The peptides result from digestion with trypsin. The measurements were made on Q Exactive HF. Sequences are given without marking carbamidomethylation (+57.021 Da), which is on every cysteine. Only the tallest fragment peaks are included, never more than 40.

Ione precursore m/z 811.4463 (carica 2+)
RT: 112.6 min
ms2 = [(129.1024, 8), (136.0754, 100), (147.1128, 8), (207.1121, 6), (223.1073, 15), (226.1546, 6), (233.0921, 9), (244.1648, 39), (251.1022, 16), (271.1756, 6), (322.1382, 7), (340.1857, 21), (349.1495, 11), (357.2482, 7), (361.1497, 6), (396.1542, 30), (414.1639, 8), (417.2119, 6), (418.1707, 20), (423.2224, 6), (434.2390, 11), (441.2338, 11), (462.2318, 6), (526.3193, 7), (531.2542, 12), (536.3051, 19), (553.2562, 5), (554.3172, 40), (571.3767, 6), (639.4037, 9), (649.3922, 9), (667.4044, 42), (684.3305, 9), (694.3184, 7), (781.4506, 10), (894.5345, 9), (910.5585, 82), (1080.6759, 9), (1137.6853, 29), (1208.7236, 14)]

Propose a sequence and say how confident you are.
{"YSYAGGIPLETLIPK": "99%"}

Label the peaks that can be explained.
136.0754 -> immonium Y; 910.5585 -> y8; 667.4044 -> internal PLETLI; 554.3172 -> internal PLETL; 244.1648 -> y2; 396.1542 -> b3-H2O; 1137.6853 -> y11; 340.1857 -> internal PLE; 251.1022 -> b2; 223.1073 -> a2; 1208.7236 -> y12; 441.2338 -> internal PLET; 349.1495 -> internal YAGG; 233.0921 -> b2-H2O; 147.1128 -> y1; 414.1639 -> b3; 129.1024 -> y1-H2O; 694.3184 -> b7-H2O; 357.2482 -> y3; 322.1382 -> internal SYA; 226.1546 -> y2-H2O; 571.3767 -> y5

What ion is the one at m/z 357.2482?
Ion: y3. m/z: 357.2482. Corresponds to the last 3 residues (IPK), charge 1+.

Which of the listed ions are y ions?
y1, y2, y3, y5, y8, y11 and y12.

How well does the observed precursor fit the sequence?
Against the calculated m/z of 811.4454, the error is +1.1 ppm.

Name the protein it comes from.
Malate dehydrogenase (mdh, A0ABM5M028), residues 190 to 204.